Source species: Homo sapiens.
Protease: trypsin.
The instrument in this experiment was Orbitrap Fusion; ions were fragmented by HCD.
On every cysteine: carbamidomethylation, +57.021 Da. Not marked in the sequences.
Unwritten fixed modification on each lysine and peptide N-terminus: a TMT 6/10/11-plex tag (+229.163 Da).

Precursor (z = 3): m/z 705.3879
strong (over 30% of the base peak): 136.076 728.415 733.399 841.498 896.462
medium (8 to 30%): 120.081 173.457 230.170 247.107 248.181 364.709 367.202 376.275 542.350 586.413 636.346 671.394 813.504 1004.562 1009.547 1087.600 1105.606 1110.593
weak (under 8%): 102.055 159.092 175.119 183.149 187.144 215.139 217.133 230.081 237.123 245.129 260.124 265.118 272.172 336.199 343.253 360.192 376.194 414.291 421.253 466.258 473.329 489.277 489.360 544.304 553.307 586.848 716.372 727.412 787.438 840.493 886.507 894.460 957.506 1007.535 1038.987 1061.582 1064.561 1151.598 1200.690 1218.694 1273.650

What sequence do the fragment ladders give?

The precursor appears at m/z 705.3879 with charge 3+; its neutral mass is 2113.142 Da.

y series, C-terminal end first, starting from the mass of water plus a proton (19.018):
y1 175.119: +156.101 = R
y3 376.194: +201.075 = maybe N + S; order not shown
y4 489.277: +113.083 = L/I
y5 636.346: +147.069 = F
y6 733.399: +97.053 = P
y7 896.462: +163.063 = Y
y8 1009.547: +113.085 = L/I
y9 1110.593: +101.046 = T
y10 1273.650: +163.057 = Y
Whole peptide (MH+) minus the last y ion: 840.50 = residues left unassigned

With a proton (1.007) as the starting point, the b ladder from the N-terminus reads:
b1 343.253: +342.246 = L/I with the terminal +229.16
b2 414.291: +71.038 = A
b3 542.350: +128.059 = Q
b4 671.394: +129.044 = E
b5 728.415: +57.021 = G
b6 841.498: +113.083 = L/I
b7 1004.562: +163.064 = Y
b8 1105.606: +101.044 = T
b9 1218.694: +113.088 = L/I

So far the sequence reads LAQEGLYTLYPFL(201.075 Da)R, with masses in place of the unread parts. Mass does not tell L from I, so L stands for either.

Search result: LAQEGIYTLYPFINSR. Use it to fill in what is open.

Gap 201.075 -> NS (201.075)
Total: 2113.141 Da calculated, 2113.142 Da from the precursor.

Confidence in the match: very high
Fragment ions:
ion	m/z
imm E	102.055
imm F	120.081
imm Y	136.076
y(1)+	175.119
int TL-CO	187.144
int TL	215.139
int PF-CO	217.133
cleaved tag	230.170
int YT-CO	237.123
int PF	245.129
int YT-H2O	247.107
int YT	265.118
b(1)+	343.253
y(6)++	367.202
y(3)+	376.194
b(2)+	414.291
y(4)+	489.277
b(3)+	542.350
y(5)+	636.346
b(4)+	671.394
y(6)-NH3+	716.372
b(5)+	728.415
y(6)+	733.399
a(6)+	813.504
b(6)+	841.498
y(7)+	896.462
b(7)+	1004.562
y(8)+	1009.547
b(8)-H2O+	1087.600
b(8)+	1105.606
y(9)+	1110.593
b(9)-H2O+	1200.690
b(9)+	1218.694
y(10)+	1273.650